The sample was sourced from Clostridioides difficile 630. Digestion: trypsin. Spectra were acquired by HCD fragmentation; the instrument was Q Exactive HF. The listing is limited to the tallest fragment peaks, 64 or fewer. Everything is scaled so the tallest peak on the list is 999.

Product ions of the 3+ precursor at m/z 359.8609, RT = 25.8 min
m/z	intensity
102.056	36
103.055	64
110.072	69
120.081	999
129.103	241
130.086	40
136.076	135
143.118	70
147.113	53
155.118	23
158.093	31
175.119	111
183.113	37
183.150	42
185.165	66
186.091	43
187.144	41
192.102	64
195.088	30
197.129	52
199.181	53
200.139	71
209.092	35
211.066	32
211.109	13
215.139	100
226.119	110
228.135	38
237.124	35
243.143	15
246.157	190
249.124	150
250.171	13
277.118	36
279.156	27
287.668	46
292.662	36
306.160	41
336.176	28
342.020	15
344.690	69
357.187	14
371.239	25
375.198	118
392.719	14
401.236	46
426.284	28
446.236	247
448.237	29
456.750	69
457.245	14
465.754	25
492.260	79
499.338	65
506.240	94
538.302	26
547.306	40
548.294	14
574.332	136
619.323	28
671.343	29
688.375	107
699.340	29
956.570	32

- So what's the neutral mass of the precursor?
  With 1.00728 as the proton mass, (m/z − 1.00728) × 3 = 1076.561 Da.

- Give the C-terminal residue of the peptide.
  Arginine (R).

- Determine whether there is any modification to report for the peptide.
  No modifications to list.

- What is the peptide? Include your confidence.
  FELNKAEAR (secure)

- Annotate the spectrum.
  [(102.06, "imm E"), (120.08, "imm F"), (158.09, "y1-NH3"), (175.12, "y1"), (200.14, "internal KA"), (228.14, "internal LN"), (246.16, "y2"), (249.12, "a2"), (277.12, "b2"), (279.16, "y5-NH3²⁺"), (287.67, "y5²⁺"), (336.18, "y6-NH3²⁺"), (344.69, "y6²⁺"), (357.19, "y3-H2O"), (375.20, "y3"), (392.72, "y7-NH3²⁺"), (401.24, "y7²⁺"), (446.24, "y4"), (456.75, "y8-H2O²⁺"), (457.25, "y8-NH3²⁺"), (465.75, "y8²⁺"), (574.33, "y5"), (671.34, "y6-NH3"), (688.38, "y6")]

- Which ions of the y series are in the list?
  y1, y2, y3, y4, y5, y6, y7 and y8.

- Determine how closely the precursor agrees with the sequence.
  That is an error of -0.5 ppm, since the calculated m/z is 359.8611.

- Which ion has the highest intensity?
  At m/z 120.081: imm F, corresponding to the immonium ion of phenylalanine.